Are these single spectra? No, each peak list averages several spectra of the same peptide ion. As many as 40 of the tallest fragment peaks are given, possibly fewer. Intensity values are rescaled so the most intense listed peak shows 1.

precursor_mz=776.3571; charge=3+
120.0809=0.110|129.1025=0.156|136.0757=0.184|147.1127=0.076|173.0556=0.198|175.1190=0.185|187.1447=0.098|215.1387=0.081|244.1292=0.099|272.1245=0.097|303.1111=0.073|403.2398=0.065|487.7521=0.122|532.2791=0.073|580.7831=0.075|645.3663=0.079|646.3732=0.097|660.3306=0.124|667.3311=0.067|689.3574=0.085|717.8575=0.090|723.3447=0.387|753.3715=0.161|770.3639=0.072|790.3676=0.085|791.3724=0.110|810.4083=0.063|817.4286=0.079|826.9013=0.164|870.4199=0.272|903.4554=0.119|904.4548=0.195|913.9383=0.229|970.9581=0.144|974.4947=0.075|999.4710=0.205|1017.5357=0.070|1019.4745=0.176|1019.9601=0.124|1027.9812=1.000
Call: DGVGGN[Deamidated]SSFATMIDREPTQTSR
Confidence in the match: firm, 99%
PTMs: deamidation on N6; Elemental formula: C94H151N29O38S; Bond coverage: 11 of 21; Species: Escherichia coli; Stretches of unproven order: D1-G2, G4-N6, M12-D14, R15-E16, P17-S21
What each peak is: immonium F = 120.0809, b2 = 173.0556, y1 = 175.1190, a3 = 244.1292, b3 = 272.1245, y8^2+ = 487.7521, y11^2+ = 667.3311, y6 = 689.3574, y12^2+ = 717.8575, y13^2+ = 753.3715, precursor-H2O^3+ = 770.3639, y14^2+ = 826.9013, y15^2+ = 870.4199, y16^2+ = 913.9383, y8 = 974.4947, y19-H2O^2+ = 1019.4745, y19-NH3^2+ = 1019.9601

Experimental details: The sample analysed here came from Escherichia coli. How were the ions fragmented? By HCD.